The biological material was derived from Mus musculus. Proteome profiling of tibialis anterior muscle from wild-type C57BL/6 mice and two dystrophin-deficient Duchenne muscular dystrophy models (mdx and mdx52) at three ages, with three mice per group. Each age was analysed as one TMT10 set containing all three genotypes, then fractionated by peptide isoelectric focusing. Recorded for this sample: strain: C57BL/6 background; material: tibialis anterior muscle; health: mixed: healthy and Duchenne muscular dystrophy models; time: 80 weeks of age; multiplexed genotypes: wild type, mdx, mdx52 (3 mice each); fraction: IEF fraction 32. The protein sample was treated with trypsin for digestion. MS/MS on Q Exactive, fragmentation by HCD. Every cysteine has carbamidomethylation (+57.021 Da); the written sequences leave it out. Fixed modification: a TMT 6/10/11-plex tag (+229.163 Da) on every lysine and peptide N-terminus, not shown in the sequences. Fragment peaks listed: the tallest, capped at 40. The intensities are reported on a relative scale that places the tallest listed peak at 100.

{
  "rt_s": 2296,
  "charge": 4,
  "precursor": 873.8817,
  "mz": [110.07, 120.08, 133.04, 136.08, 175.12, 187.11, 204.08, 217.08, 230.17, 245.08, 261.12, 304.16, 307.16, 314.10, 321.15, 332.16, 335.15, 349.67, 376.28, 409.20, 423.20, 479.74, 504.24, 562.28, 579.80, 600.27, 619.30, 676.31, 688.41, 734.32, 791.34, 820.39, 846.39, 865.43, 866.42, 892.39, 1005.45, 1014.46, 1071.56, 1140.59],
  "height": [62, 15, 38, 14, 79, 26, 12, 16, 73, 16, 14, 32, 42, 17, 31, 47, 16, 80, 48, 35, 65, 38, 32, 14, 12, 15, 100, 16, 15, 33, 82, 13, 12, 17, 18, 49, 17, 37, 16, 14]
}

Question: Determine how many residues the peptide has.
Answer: The peptide has 28 residues.

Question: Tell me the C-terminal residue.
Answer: It is arginine (R).

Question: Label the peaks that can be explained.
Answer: 110.07 -> imm. H | 120.08 -> imm. F | 133.04 -> imm. C(cam) | 175.12 -> y(1) | 217.08 -> internal-DE-CO | 230.17 -> cleaved tag | 245.08 -> internal-DE | 321.15 -> b(3)(2+) | 335.15 -> y(2) | 349.67 -> b(4)(2+) | 423.20 -> b(5)(2+) | 479.74 -> b(6)(2+) | 504.24 -> b(2) | 562.28 -> y(4) | 579.80 -> b(8)(2+) | 600.27 -> b(13)(3+) | 619.30 -> y(5) | 676.31 -> b(15)(3+) | 734.32 -> y(6) | 791.34 -> y(7) | 892.39 -> y(8) | 1005.45 -> b(15)-NH3(2+) | 1071.56 -> b(7) | 1140.59 -> b(8)-H2O

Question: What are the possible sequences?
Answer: CNHGFILSHNNDCIDVDECATGN[Deamidated]GNLCR (confident)

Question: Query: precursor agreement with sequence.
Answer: Using the theoretical m/z of 873.8801, one obtains an error of +1.8 ppm.

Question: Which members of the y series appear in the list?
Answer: y1, y2, y4, y5, y6, y7 and y8.